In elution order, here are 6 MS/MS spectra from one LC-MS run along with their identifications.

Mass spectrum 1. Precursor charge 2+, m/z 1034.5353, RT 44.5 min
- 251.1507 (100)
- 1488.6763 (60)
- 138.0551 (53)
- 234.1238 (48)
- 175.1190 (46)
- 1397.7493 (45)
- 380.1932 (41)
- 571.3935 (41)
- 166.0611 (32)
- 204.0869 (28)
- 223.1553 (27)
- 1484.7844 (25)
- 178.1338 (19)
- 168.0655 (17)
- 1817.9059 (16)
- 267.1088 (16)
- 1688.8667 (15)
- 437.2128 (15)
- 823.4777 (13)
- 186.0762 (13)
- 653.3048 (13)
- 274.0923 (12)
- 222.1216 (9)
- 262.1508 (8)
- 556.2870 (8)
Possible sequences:
1. LHEGFSPTTFQHDLALVR	strong, 90%
Error: +1.1 ppm; Backbone bonds with an ion: 8 of 17
Annotation:
y1: 175.1190
a2: 223.1553
b2: 251.1507
internal HE: 267.1088
b3: 380.1932
b4: 437.2128
y5: 571.3935
b6-H2O: 653.3048
y7: 823.4777
y12: 1397.7493
y13: 1484.7844
y15: 1688.8667
y16: 1817.9059

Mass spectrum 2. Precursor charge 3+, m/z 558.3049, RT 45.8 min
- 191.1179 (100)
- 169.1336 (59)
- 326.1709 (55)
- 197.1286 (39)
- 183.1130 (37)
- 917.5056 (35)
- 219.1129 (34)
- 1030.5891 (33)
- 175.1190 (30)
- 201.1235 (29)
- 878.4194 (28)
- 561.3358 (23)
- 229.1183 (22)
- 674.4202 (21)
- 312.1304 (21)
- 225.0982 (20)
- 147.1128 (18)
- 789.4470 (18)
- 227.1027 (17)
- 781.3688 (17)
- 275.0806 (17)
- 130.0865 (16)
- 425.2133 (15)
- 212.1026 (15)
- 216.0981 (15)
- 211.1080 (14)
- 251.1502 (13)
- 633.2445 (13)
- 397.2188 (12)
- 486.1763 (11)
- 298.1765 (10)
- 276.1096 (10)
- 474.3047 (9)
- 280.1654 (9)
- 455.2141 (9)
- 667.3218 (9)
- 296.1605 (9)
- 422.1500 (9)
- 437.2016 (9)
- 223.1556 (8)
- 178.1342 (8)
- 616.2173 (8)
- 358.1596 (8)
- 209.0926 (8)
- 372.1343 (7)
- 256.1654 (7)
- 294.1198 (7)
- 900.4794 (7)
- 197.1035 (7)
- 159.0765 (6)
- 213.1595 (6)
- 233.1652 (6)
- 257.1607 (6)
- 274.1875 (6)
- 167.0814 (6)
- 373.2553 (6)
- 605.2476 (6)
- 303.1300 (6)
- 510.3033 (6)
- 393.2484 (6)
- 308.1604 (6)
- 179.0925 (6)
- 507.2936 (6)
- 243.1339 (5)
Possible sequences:
1. AFLSSHLQDLSTVVR	very strong, 99%
Error: -0.9 ppm; Backbone bonds with an ion: 10 of 14
Annotation:
y1: 175.1190
a2: 191.1179
b2: 219.1129
y2-NH3: 257.1607
y2: 274.1875
internal SSH-H2O: 294.1198
internal SSH: 312.1304
y3: 373.2553
internal LSSH: 425.2133
y4: 474.3047
y5: 561.3358
y6: 674.4202
y7: 789.4470
y8-NH3: 900.4794
y8: 917.5056
y9: 1030.5891
Probable second peptide in the scan: EVEPVELPNC[Carbamidomethyl]NFVK, charge 3, m/z 558.61; its peaks: y1 147.1128, b2 229.1183, b3 358.1596, y3 393.2484, b4 455.2141, y4 507.2936, y5 667.3218, y6 781.3688, y7 878.4194

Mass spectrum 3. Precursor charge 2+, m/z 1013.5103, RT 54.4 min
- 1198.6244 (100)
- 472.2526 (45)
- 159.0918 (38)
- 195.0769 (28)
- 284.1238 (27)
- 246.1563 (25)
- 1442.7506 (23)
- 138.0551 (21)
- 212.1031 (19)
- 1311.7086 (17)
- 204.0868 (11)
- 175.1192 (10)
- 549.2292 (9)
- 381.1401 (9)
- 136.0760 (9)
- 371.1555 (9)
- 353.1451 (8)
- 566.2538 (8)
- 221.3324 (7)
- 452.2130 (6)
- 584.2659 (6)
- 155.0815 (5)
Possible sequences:
1. NPGESVMLPC[Carbamidomethyl]TALAIPEAR	strong, 90%
Error: +1.8 ppm; Backbone bonds with an ion: 7 of 18
Annotation:
internal PG: 155.0815
y1: 175.1192
b2-NH3: 195.0769
b2: 212.1031
y2: 246.1563
internal PGE: 284.1238
internal PGES: 371.1555
b4-NH3: 381.1401
y4: 472.2526
b6-H2O: 566.2538
b6: 584.2659
y11: 1198.6244
y12: 1311.7086
y13: 1442.7506

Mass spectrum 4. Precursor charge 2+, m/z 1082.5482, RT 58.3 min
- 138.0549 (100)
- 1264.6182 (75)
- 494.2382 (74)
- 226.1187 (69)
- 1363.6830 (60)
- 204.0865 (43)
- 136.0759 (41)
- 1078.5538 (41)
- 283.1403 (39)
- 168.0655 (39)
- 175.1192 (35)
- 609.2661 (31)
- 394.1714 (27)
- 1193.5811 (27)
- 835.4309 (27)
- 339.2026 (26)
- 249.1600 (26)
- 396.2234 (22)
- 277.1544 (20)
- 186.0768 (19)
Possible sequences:
1. LYEGPQLVADSGVIIDTSMR	strong, 90%
Error: -2.9 ppm; Backbone bonds with an ion: 9 of 19
Annotation:
immonium Y: 136.0759
y1: 175.1192
internal PQ: 226.1187
a2: 249.1600
b2: 277.1544
internal GPQ: 283.1403
internal PQL: 339.2026
internal GPQL: 396.2234
y4: 494.2382
y5: 609.2661
y7: 835.4309
y10: 1078.5538
y11: 1193.5811
y12: 1264.6182
y13: 1363.6830

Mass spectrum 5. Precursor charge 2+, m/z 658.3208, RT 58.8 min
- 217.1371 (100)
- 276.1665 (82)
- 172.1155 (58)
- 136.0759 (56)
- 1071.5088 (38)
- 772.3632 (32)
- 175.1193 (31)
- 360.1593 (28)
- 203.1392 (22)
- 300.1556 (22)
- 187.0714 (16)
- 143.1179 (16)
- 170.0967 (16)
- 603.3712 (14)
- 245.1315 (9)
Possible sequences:
1. MIDALFSFDTR	very strong, 99%
Error: -0.6 ppm; Backbone bonds with an ion: 5 of 10
Annotation:
y1: 175.1193
internal DA: 187.0714
a2: 217.1371
b2: 245.1315
y2: 276.1665
internal IDA: 300.1556
b3: 360.1593
y6: 772.3632
y9: 1071.5088

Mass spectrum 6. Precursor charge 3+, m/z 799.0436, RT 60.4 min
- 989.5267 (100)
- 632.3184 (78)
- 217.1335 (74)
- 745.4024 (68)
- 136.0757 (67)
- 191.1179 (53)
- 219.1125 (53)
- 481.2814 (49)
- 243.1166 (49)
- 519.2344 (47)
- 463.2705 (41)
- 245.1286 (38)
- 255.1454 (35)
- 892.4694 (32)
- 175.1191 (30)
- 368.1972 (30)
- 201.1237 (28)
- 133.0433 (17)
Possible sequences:
1. AFLAGHC[Carbamidomethyl]LDC[Carbamidomethyl]FNPFLLSC[Carbamidomethyl]PR	strong, 90%
Error: +0.8 ppm; Backbone bonds with an ion: 7 of 19
Annotation:
immonium C(cam): 133.0433
y1: 175.1191
a2: 191.1179
internal LS: 201.1237
internal PF-CO: 217.1335
b2: 219.1125
internal PF: 245.1286
y2-NH3: 255.1454
y4: 519.2344
y5: 632.3184
y6: 745.4024
y7: 892.4694
y8: 989.5267

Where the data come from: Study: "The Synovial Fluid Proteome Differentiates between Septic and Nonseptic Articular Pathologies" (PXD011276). Material from Equus caballus was analysed. Synovial fluid treated with hyaluronidase, low-abundance proteins enriched with ProteoMiner beads, on-bead trypsin digestion with RapiGest; nano-LC C18 2 h gradient, Q Exactive HF positive DDA top12 HCD; Progenesis QI label-free quantification. Recorded for this sample: material: synovial fluid; health: osteoarthritis; extract: ProteoMiner low-abundance protein enrichment, on-bead tryptic digest. The protease used was trypsin.